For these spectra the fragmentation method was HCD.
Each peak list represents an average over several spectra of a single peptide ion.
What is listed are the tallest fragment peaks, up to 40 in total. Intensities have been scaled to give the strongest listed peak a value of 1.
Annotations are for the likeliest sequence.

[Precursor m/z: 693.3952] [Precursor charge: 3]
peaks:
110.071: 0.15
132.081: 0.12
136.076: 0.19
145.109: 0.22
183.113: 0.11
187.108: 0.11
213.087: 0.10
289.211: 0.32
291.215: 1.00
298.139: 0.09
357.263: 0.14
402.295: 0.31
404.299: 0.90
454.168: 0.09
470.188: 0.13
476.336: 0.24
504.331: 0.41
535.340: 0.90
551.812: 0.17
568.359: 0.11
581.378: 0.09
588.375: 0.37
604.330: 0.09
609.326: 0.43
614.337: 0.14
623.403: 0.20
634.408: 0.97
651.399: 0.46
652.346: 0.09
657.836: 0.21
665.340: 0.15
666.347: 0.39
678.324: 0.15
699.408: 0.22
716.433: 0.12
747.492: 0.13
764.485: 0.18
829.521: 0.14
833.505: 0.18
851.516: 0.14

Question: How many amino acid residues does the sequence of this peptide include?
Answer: Residue count: 15.

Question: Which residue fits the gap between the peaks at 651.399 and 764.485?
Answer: The step is 113.086; leucine or isoleucine (L/I) has residue mass 113.084 and matches it.

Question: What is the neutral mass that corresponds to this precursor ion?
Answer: Computed: 2077.164 Da. Method: (m/z − 1.00728) × 3.

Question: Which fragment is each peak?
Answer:
| m/z | ion |
|---|---|
| 291.215 | y1+ |
| 404.299 | y2+ |
| 535.340 | y3+ |
| 634.408 | y4+ |
| 747.492 | y5+ |
| 614.337 | y9++ |
| 357.263 | b2+ |
| 504.331 | b3+ |
| 651.399 | b4+ |
| 764.485 | b5+ |
| 851.516 | b6+ |
| 551.812 | b8++ |
| 609.326 | b9++ |
| 666.347 | b10++ |
| 833.505 | b6-H2O+ |
| 476.336 | a3+ |
| 623.403 | a4+ |
| 454.168 | internal SHND |
| 110.071 | immonium H |
| 145.109 | cleaved tag |

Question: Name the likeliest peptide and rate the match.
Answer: [+144.1021]-VLFFISHNDNIVMLK[+144.1021]
Conf.: 99%
Not ruled out: none

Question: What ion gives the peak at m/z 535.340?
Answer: m/z: 535.340 | Ion: y3+ | Description: the last 3 residues (MLK), charge 1+